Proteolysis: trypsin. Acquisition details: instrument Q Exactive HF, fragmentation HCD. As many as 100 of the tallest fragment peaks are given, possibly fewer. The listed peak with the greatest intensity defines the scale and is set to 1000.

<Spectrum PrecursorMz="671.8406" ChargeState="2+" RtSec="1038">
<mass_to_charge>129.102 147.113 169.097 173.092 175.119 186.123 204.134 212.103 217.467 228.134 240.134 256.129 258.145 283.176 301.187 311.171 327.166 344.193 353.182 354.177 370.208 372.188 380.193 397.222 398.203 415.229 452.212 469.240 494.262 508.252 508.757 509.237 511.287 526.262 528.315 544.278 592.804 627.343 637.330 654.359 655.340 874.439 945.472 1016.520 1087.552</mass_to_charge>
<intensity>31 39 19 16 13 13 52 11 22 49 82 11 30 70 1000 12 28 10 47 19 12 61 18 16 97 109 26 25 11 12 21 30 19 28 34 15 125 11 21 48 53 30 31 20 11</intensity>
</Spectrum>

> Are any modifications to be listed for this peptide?
No, none.

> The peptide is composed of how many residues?
15 amino acid residues.

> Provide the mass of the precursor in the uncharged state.
1341.667 Da, obtained as 2 × (m/z − 1.00728).

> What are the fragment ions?
175.119 (y1); 874.439 (y9); 945.472 (y10); 1016.520 (y11); 508.757 (y11 2+); 1087.552 (y12); 544.278 (y12 2+); 592.804 (y13 2+); 256.129 (b3); 327.166 (b4); 398.203 (b5); 469.240 (b6); 526.262 (b7); 372.188 (y7-NH3 2+); 380.193 (b5-H2O); 508.252 (b7-H2O); 228.134 (a3); 370.208 (a5); 240.134 (internal APA); 311.171 (internal APAA)

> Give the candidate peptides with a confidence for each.
  SAPAAAGGDKEAAAR 99%